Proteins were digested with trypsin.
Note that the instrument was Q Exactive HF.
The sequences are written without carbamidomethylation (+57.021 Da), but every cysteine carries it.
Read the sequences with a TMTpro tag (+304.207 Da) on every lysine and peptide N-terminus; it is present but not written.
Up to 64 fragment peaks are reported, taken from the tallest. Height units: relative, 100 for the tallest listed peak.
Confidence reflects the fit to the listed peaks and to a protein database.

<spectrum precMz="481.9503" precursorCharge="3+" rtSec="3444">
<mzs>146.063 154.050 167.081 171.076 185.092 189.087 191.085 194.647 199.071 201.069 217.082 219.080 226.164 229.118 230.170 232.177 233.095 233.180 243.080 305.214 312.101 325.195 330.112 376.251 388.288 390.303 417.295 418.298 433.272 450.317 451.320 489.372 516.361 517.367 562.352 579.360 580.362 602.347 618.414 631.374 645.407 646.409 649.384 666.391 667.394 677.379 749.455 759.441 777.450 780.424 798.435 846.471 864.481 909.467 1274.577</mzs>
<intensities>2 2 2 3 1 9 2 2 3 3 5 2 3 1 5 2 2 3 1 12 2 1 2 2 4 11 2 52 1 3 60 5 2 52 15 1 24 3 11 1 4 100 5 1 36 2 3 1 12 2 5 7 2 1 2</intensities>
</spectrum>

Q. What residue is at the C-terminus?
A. K, lysine.

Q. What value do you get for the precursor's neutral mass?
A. The value is 1442.829 Da, the product of (m/z − 1.00728) and 3.

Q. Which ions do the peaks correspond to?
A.
451.320  y1 +K
226.164  y1++
580.362  y2 +E
667.394  y3 +S
798.435  y4 +M
418.298  b1 +L
517.367  b2 +V
646.409  b3 +E
777.450  b4 +M
864.481  b5 +S
562.352  y2-H2O
649.384  y3-H2O
325.195  y3-H2O++
780.424  y4-H2O
909.467  y5-H2O
759.441  b4-H2O
846.471  b5-H2O
390.303  a1
489.372  a2
618.414  a3
749.455  a4
189.087  int(SE-CO)
191.085  int(MS-CO)
199.071  int(SE-H2O)
201.069  int(MS-H2O)
217.082  int(SE)
219.080  int(MS)
229.118  int(VE)
305.214  intact tag

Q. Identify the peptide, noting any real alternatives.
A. LVEMSEK
Conf.: 99%

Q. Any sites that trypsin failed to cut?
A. There are none.

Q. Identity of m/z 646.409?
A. You are looking at b3 at m/z 646.409, which corresponds to the first 3 residues (LVE), charge 1+.